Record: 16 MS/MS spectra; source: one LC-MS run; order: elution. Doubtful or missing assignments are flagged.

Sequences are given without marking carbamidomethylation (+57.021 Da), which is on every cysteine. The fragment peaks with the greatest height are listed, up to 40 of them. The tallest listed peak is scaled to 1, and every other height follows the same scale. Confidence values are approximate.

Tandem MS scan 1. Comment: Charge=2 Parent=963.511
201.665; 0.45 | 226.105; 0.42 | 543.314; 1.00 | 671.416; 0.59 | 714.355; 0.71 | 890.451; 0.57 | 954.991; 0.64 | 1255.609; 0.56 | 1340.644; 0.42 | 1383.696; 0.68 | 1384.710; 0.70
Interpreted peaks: 543.314 -> y(5)+, 714.355 -> b(7)+, 1384.710 -> b(13)+ 13C, 1383.696 -> b(13)+, 954.991 -> parent-NH3++, 671.416 -> y(6)+, 890.451 -> b(17)++, 1255.609 -> b(12)+
Best candidate: NRVGTGEPVETDKPVEAK (0.60)

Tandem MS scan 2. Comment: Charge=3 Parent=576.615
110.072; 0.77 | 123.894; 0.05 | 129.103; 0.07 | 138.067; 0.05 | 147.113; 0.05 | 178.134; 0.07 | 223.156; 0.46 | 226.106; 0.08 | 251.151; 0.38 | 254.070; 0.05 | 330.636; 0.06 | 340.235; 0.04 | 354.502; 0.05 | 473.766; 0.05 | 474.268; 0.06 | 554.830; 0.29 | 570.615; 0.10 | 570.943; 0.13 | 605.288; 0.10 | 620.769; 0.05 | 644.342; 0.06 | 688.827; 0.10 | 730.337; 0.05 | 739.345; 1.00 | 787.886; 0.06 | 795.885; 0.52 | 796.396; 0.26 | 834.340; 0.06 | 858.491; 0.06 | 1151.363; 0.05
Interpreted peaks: 739.345 -> y(13)++, 110.072 -> H immonium, 795.885 -> y(14)++, 223.156 -> a(2)+, 251.151 -> b(2)+, 570.943 -> parent-NH3+++, 570.615 -> parent-H2O+++, 605.288 -> y(5)+, 688.827 -> y(12)++, 834.340 -> y(7)+, 730.337 -> y(13)-H2O++
Best candidate: HLTLARSDNDNMNAR (0.90)

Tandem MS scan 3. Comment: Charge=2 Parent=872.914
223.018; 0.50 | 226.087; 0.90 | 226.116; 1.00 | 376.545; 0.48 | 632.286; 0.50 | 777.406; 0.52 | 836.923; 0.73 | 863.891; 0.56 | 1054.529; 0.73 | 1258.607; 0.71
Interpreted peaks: 1054.529 -> y(9)+, 1258.607 -> y(11)+, 863.891 -> parent-H2O++, 777.406 -> y(7)+
Best candidate: TGQAEGFNYTEANKSK (0.60)

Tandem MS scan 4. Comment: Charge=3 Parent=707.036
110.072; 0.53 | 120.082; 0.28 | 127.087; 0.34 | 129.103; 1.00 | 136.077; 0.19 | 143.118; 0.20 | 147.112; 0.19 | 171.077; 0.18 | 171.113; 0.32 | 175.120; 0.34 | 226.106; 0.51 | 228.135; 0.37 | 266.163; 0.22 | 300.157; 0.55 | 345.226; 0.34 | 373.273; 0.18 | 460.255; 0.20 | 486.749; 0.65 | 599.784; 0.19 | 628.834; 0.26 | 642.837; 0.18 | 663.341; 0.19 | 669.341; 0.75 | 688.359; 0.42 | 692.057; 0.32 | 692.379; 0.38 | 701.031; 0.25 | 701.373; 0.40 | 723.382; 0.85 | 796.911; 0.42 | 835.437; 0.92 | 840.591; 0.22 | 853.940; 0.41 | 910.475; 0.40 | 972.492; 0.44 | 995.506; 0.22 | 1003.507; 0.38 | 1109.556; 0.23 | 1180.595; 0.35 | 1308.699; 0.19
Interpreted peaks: 835.437 -> y(7)+, 723.382 -> y(12)++, 669.341 -> y(17)+++, 486.749 -> y(8)++, 300.157 -> b(3)+, 110.072 -> H immonium, 972.492 -> y(8)+, 796.911 -> y(13)++, 688.359 -> y(6)+, 853.940 -> y(14)++, 910.475 -> y(15)++, 1003.507 -> y(17)++, 228.135 -> LN internal, 1180.595 -> y(10)+, 345.226 -> y(3)+, 175.120 -> y(1)+, 171.113 -> b(2)+, 120.082 -> F immonium, 701.031 -> parent-H2O+++, 1109.556 -> y(9)+, 266.163 -> HK internal, 143.118 -> a(2)+, 460.255 -> y(4)+, 1308.699 -> y(11)+, 642.837 -> b(11)++
Best candidate: IGELNFHKAHHFVEDVAR (0.99)

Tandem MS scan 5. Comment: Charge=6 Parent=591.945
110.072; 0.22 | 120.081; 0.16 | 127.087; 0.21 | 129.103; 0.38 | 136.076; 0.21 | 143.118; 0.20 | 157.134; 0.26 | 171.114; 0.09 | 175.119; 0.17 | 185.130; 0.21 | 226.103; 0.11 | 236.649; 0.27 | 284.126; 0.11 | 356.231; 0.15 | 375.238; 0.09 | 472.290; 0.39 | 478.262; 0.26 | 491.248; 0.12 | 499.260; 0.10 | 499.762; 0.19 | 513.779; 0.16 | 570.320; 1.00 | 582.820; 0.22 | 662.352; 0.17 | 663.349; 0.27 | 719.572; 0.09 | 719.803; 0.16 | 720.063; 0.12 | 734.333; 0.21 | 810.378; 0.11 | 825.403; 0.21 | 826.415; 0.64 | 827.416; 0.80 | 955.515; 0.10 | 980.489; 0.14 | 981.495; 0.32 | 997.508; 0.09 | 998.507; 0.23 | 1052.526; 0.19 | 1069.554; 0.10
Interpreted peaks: 472.290 -> y(4)+, 236.649 -> y(4)++, 478.262 -> y(9)++, 110.072 -> H immonium, 175.119 -> y(1)+, 719.803 -> b(12)++, 955.515 -> y(9)+, 375.238 -> y(3)+
Best candidate: HCCEGPILERGECIAHAENDDKPADLSPTVR (0.60)

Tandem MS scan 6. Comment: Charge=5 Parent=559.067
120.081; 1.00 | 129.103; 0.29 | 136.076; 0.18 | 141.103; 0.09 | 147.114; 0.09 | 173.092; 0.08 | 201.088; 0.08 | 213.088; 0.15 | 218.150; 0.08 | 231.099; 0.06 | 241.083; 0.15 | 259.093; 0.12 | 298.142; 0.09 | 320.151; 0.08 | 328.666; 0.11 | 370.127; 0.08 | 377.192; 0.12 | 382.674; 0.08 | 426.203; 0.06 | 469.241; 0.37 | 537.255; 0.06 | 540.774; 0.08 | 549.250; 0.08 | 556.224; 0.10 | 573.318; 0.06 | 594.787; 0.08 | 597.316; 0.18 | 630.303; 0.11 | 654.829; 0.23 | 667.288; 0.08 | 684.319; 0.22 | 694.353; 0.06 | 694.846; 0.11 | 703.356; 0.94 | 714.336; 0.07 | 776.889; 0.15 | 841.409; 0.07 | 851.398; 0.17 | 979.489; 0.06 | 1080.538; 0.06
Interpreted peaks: 120.081 -> F immonium, 703.356 -> y(12)++, 469.241 -> y(12)+++, 129.103 -> y(1)-H2O+, 654.829 -> y(11)++, 684.319 -> b(5)+, 597.316 -> y(10)++, 136.076 -> Y immonium, 851.398 -> y(7)+, 213.088 -> PD internal, 776.889 -> y(13)++, 241.083 -> EE-H2O internal, 259.093 -> EE internal, 694.846 -> y(12)-NH3++, 556.224 -> PAEEE internal, 147.114 -> y(1)+, 298.142 -> PAE internal, 540.774 -> y(9)++, 667.288 -> b(5)-NH3+, 382.674 -> b(6)-NH3++, 218.150 -> y(2)+, 173.092 -> AE-CO internal, 201.088 -> AE internal, 714.336 -> y(6)+, 841.409 -> y(14)++, 694.353 -> y(12)-H2O++, 426.203 -> y(7)++, 979.489 -> y(8)+, 1080.538 -> y(9)+, 231.099 -> EE-CO internal, 537.255 -> b(4)+
Best candidate: YKMNFPAEEEFPDLTKHNNHMAK (0.99)

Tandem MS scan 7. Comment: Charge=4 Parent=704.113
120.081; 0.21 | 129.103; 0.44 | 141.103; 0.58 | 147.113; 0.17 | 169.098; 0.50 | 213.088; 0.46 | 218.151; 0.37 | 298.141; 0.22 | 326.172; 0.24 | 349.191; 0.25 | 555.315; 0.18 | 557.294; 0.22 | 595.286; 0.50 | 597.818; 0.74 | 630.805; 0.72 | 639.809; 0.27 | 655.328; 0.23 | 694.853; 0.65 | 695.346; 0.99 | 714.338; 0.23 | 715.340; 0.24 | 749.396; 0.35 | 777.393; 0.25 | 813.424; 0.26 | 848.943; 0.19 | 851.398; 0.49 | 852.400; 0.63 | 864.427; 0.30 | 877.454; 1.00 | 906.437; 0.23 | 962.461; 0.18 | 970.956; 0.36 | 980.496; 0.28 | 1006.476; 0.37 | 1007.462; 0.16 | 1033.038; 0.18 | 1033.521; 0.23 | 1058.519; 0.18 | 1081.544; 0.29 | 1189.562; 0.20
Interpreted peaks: 877.454 -> b(15)++, 129.103 -> y(1)-H2O+, 218.151 -> y(2)+, 749.396 -> y(7)+, 864.427 -> y(8)+, 813.424 -> b(13)++, 120.081 -> F immonium, 848.943 -> b(14)++, 1033.038 -> b(18)++, 147.113 -> y(1)+
Best candidate: RHCAVLYNVRLDQAGPVDFQAANAK (0.90)

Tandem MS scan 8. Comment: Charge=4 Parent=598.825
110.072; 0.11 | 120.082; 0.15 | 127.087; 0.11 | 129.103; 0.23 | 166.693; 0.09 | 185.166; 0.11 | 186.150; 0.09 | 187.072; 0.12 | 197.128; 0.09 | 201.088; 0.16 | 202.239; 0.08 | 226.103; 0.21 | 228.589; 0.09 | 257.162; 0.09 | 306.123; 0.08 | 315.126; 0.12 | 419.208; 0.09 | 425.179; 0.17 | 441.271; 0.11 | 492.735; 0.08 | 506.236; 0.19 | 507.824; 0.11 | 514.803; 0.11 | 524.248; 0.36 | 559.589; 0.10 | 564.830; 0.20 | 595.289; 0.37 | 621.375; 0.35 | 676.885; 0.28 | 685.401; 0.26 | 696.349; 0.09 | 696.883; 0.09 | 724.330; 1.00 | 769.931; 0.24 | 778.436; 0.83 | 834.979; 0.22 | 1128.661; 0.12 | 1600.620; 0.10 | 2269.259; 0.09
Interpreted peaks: 724.330 -> b(7)+, 778.436 -> y(13)++, 595.289 -> b(6)+, 524.248 -> b(5)+, 621.375 -> y(10)++, 676.885 -> y(11)-NH3++, 685.401 -> y(11)++, 769.931 -> y(13)-NH3++, 129.103 -> y(1)-H2O+, 834.979 -> y(14)++, 564.830 -> y(9)++, 506.236 -> b(5)-H2O+, 425.179 -> b(4)+, 201.088 -> AE internal, 187.072 -> AD internal, 1128.661 -> y(9)+, 110.072 -> H immonium, 257.162 -> y(2)-H2O+, 419.208 -> b(8)++, 306.123 -> b(3)-H2O+
Best candidate: HADTVAELGEQIDNLQRVKQK (0.90)

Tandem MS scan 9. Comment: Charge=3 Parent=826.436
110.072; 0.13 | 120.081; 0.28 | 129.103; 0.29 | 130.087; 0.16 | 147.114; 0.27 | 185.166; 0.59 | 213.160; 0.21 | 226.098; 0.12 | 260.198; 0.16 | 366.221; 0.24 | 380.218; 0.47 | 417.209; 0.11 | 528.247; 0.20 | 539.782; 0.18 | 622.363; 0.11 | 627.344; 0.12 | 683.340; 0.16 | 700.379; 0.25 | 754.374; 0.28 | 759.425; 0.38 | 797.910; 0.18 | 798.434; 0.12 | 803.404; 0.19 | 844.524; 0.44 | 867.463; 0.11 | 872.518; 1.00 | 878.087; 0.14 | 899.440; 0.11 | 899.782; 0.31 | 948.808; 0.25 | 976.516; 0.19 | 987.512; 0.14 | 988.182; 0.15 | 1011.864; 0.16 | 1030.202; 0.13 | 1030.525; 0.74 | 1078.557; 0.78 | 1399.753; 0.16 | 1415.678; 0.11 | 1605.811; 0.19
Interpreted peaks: 872.518 -> b(7)+, 1078.557 -> y(10)+, 380.218 -> b(6)++, 844.524 -> a(7)+, 759.425 -> b(6)+, 129.103 -> y(1)-H2O+, 754.374 -> y(7)+, 147.114 -> y(1)+, 700.379 -> b(13)++, 528.247 -> PGSSAQ internal, 803.404 -> y(16)++, 1605.811 -> y(16)+, 539.782 -> y(10)++, 683.340 -> y(6)+, 1399.753 -> b(13)+, 130.087 -> y(1)-NH3+, 110.072 -> H immonium, 627.344 -> b(12)-H2O++, 622.363 -> b(5)+, 867.463 -> y(8)+
Best candidate: [-17.0265]-QIRQIHIPGSSAQPNIASGYTQK (0.90)

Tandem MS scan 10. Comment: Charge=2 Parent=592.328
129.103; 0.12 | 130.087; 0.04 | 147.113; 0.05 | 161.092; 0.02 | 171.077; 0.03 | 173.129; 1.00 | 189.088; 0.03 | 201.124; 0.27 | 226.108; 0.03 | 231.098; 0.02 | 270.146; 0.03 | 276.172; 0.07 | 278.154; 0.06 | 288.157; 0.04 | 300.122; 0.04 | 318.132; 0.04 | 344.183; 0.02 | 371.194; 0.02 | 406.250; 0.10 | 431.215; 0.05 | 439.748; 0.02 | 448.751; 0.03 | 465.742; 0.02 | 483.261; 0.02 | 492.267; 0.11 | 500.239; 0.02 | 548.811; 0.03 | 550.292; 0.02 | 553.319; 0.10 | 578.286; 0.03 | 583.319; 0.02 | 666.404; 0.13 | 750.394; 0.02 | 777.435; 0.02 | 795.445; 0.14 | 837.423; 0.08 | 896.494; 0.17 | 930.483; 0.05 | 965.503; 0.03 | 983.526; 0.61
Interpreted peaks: 173.129 -> a(2)+, 983.526 -> y(8)+, 201.124 -> b(2)+, 896.494 -> y(7)+, 795.445 -> y(6)+, 666.404 -> y(5)+, 129.103 -> y(1)-H2O+, 492.267 -> y(8)++, 553.319 -> y(4)+, 406.250 -> y(3)+, 276.172 -> FK internal, 278.154 -> y(2)+, 431.215 -> LSTE internal, 147.113 -> y(1)+, 318.132 -> STE internal, 300.122 -> STE-H2O internal, 130.087 -> y(1)-NH3+, 288.157 -> b(3)+, 448.751 -> y(7)++, 270.146 -> b(3)-H2O+, 189.088 -> ST internal, 548.811 -> y(9)++, 171.077 -> ST-H2O internal, 344.183 -> TEI internal, 231.098 -> TE internal, 371.194 -> b(4)-H2O+, 483.261 -> y(8)-H2O++, 777.435 -> y(6)-H2O+, 583.319 -> parent-H2O++, 500.239 -> b(5)-H2O+, 161.092 -> ST-CO internal, 439.748 -> y(7)-H2O++
Best candidate: SLSTEIFKMK (0.50); alternatively SLSTELFKMK (0.50)
I/L variants: identical fragment masses.

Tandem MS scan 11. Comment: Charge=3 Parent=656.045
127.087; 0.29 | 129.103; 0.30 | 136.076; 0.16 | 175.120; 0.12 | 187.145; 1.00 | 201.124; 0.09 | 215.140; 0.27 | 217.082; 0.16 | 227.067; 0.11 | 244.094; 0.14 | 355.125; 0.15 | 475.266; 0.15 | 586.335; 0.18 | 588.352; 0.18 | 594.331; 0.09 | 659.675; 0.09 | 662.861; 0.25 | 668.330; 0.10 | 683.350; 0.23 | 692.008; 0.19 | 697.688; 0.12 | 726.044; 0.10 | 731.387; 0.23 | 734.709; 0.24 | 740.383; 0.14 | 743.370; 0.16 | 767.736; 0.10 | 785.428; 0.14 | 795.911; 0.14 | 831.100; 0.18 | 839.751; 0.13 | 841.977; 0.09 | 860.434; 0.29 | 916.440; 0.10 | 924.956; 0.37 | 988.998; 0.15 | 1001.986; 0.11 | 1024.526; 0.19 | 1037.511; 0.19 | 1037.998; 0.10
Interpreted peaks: 136.076 -> Y immonium, 785.428 -> y(14)++, 175.120 -> y(1)+, 841.977 -> y(15)++
Best candidate: ALVLTGFGGYDKVKLQTR (0.60)

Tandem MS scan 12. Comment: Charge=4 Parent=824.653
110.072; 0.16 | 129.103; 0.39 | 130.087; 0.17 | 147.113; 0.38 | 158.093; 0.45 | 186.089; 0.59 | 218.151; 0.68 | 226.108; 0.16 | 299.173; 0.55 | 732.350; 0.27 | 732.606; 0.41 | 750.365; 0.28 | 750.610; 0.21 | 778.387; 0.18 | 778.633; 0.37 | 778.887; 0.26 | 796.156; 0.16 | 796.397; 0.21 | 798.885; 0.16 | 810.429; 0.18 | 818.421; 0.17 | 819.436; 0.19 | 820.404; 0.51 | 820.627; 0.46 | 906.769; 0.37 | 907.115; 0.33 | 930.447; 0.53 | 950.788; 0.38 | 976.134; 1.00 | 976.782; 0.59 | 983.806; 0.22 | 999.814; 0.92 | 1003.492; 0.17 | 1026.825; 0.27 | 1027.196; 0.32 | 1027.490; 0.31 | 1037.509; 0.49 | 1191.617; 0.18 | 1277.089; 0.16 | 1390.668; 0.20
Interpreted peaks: 976.134 -> y(24)+++, 999.814 -> y(25)+++, 218.151 -> y(2)+, 186.089 -> b(2)+, 299.173 -> b(3)+, 930.447 -> y(23)+++, 820.404 -> parent-NH3++++, 1037.509 -> y(26)+++, 158.093 -> a(2)+, 129.103 -> y(1)-H2O+, 950.788 -> b(24)+++, 147.113 -> y(1)+, 906.769 -> y(22)+++, 778.633 -> y(26)++++ 13C, 1026.825 -> b(26)+++, 778.887 -> y(26)++++ 13C2, 983.806 -> b(25)+++, 778.387 -> y(26)++++, 130.087 -> y(1)-NH3+, 818.421 -> y(13)++, 110.072 -> H immonium
Best candidate: NALAHALQASRHDCDLLREQYEEEVEAK (0.90)

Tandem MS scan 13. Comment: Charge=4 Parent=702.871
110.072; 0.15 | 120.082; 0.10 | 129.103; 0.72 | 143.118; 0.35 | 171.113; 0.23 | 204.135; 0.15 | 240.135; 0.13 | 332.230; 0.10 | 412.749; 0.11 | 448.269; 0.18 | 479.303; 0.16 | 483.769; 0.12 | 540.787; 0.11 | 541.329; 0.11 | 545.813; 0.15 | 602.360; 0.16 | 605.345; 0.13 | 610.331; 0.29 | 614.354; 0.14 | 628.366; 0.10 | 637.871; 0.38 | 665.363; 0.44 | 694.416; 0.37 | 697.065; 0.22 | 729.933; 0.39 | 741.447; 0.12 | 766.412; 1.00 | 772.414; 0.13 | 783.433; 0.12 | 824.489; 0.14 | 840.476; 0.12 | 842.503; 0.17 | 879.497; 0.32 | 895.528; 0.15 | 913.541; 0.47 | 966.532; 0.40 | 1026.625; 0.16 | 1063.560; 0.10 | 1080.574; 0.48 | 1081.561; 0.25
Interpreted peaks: 729.933 -> y(13)++, 637.871 -> y(11)++, 694.416 -> y(12)++, 842.503 -> y(15)-H2O++, 602.360 -> y(10)++, 545.813 -> y(9)++, 110.072 -> H immonium, 120.082 -> F immonium
Best candidate: SEFHLNTYDDKALALGALQNIRYR (0.60)
Another precursor seems to contribute: AVEKLSITALNSLTGEFKGK, charge 3, m/z 702.73; its peaks: 171.113 -> b(2)+, 204.135 -> y(2)+, 332.230 -> y(3)+, 479.303 -> y(4)+, 628.366 -> b(6)+, 665.363 -> y(6)+, 766.412 -> y(7)+, 879.497 -> y(8)+, 913.541 -> b(9)+, 966.532 -> y(9)+, 1026.625 -> b(10)+, 1080.574 -> y(10)+

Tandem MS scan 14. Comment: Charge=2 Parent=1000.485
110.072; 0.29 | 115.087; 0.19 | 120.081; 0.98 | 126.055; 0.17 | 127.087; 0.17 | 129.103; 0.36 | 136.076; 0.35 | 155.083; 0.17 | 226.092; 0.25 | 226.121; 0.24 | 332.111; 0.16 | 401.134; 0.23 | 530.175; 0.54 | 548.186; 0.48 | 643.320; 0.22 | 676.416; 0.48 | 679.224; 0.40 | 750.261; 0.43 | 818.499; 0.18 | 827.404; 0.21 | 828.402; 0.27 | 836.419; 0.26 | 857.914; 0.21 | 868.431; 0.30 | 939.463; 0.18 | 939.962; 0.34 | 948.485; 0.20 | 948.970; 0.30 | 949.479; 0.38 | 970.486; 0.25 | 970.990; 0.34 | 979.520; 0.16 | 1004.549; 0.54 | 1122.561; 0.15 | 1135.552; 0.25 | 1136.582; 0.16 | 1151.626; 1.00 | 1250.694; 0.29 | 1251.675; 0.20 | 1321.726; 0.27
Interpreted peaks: 1151.626 -> y(10)+, 120.081 -> F immonium, 530.175 -> b(5)-H2O+, 1004.549 -> y(9)+, 676.416 -> y(5)+, 548.186 -> b(5)+, 750.261 -> b(7)+, 679.224 -> b(6)+, 129.103 -> y(1)-H2O+, 136.076 -> Y immonium, 1250.694 -> y(11)+, 1321.726 -> y(12)+, 401.134 -> b(4)-H2O+, 818.499 -> y(7)+, 332.111 -> b(3)+
Best candidate: [+42.0106]-SSDSEMAVFGEAAPYLRK (0.90)

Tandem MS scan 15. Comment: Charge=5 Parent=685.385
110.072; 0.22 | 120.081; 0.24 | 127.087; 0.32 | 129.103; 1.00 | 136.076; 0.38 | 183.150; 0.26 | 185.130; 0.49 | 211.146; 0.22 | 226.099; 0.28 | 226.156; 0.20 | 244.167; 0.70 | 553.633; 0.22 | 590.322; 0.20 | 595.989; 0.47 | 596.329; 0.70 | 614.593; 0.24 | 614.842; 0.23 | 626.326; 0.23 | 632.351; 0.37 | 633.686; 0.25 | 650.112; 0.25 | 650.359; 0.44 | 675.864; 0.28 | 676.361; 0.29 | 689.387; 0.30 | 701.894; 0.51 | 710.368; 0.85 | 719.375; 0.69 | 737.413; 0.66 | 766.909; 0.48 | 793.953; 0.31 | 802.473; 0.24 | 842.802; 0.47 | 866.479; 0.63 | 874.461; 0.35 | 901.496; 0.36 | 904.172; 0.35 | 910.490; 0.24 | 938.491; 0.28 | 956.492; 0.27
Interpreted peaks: 129.103 -> y(1)-H2O+, 710.368 -> b(13)-H2O++, 244.167 -> y(2)+, 719.375 -> b(13)++, 737.413 -> y(14)++, 701.894 -> y(13)++, 185.130 -> b(2)+, 766.909 -> b(14)-H2O++, 136.076 -> Y immonium, 901.496 -> y(18)++, 874.461 -> b(25)+++, 793.953 -> y(15)++, 689.387 -> y(7)+, 676.361 -> b(12)++ 13C, 675.864 -> b(12)++, 802.473 -> y(8)+, 626.326 -> b(11)++, 110.072 -> H immonium, 226.156 -> y(2)-H2O+
Best candidate: IAVPKPDHTYEVSIAGSAIATLEKELSATSVPK (0.90)

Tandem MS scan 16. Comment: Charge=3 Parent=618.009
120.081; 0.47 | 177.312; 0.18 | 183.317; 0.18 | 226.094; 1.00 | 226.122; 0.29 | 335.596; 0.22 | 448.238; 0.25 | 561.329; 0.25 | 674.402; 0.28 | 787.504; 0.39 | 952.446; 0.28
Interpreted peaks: 120.081 -> F immonium, 787.504 -> y(7)+, 674.402 -> y(6)+, 561.329 -> y(5)+, 448.238 -> y(4)+
Best candidate: MEYGVPQFIILLTAEK (0.90)

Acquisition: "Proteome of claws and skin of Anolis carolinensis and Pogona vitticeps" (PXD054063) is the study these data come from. Species in the dataset: Anolis carolinensis and Pogona vitticeps. Recorded for this sample: material: back skin. Protein digestion was performed with trypsin. For these measurements the instrument was Orbitrap Exploris 480 and fragmentation was done by HCD.